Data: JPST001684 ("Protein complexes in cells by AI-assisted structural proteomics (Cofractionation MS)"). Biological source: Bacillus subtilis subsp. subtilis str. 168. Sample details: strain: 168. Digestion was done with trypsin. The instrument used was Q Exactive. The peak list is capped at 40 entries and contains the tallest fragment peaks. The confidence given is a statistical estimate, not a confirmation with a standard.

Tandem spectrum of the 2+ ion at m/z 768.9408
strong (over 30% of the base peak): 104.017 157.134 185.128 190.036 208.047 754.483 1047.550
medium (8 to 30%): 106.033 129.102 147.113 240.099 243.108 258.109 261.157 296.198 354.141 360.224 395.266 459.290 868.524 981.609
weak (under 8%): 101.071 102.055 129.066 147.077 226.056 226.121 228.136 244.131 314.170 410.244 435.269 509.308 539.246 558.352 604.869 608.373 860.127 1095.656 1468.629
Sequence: ALEQNLNPVVVVNK
Estimated confidence: almost certain
Other candidates: nothing close
Formula: C68H117N19O21 | Matched intensity: 44% | Protein: Large ribosomal subunit assembly factor BipA (bipA, O07631) | Position in protein: 118-131 | Protein's organism: Bacillus subtilis | Neutral mass: 1535.867 Da | Order taken from the database: A1-L2, P8-V10
Marked peaks:
| m/z | ion |
|---|---|
| 147.113 | y1 |
| 261.157 | y2 |
| 360.224 | y3 |
| 459.290 | y4 |
| 754.483 | y7 |
| 868.524 | y8 |
| 981.609 | y9 |
| 1095.656 | y10 |
| 185.128 | b2 |
| 314.170 | b3 |
| 129.102 | y1-H2O |
| 244.131 | y2-NH3 |
| 539.246 | b5-NH3 |
| 157.134 | a2 |
| 296.198 | internal-PVV |
| 395.266 | internal-PVVV |
| 608.373 | internal-PVVVVN |
| 101.071 | immonium Q |
| 102.055 | immonium E |